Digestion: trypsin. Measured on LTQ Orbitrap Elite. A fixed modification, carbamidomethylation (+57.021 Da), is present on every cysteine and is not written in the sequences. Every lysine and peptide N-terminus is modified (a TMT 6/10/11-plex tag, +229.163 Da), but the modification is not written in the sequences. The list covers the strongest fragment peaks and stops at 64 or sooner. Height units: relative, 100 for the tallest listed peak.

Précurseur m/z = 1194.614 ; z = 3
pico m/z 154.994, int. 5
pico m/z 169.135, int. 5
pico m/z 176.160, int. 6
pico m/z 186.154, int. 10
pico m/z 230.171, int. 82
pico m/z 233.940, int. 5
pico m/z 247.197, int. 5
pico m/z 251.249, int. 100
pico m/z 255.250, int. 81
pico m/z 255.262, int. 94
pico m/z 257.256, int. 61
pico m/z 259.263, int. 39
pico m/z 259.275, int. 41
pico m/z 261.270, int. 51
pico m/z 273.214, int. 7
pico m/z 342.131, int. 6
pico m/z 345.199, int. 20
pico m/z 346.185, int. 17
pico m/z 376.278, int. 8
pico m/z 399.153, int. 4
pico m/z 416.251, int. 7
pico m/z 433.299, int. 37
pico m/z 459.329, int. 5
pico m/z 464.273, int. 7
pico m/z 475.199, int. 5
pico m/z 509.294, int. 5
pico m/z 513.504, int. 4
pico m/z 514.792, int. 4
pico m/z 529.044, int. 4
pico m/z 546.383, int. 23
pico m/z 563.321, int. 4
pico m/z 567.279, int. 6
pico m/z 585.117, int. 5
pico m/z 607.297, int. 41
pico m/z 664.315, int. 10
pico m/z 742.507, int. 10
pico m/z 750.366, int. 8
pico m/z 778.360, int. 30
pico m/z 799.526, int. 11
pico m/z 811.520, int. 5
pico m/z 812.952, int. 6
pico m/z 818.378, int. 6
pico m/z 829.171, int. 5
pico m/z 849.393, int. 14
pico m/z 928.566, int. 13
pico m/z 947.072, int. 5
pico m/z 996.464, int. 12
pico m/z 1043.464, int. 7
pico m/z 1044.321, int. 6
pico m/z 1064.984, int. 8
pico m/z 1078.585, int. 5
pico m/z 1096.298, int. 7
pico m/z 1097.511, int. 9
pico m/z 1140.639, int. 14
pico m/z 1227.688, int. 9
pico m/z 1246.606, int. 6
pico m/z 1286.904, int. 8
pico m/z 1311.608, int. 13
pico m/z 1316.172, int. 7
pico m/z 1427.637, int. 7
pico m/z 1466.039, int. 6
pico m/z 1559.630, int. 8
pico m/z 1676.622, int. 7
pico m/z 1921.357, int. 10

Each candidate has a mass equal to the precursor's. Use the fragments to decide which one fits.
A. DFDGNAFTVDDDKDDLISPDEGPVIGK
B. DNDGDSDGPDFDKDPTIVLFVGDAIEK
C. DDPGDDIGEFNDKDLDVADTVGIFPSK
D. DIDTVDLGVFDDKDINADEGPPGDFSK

Option A.

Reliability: 0.90
Labelled peaks: 376.278 y1, 433.299 y2, 546.383 y3, 742.507 y5, 799.526 y6, 928.566 y7, 1140.639 y9, 1227.688 y10, 1078.585 y16^2+, 345.199 b1, 607.297 b3, 664.315 b4, 778.360 b5, 849.393 b6, 996.464 b7, 1097.511 b8, 1311.608 b10, 1064.984 b15^2+, 464.273 a2, 750.366 a5, 342.131 int. PDE, 399.153 int. PDEG, 230.171 whole tag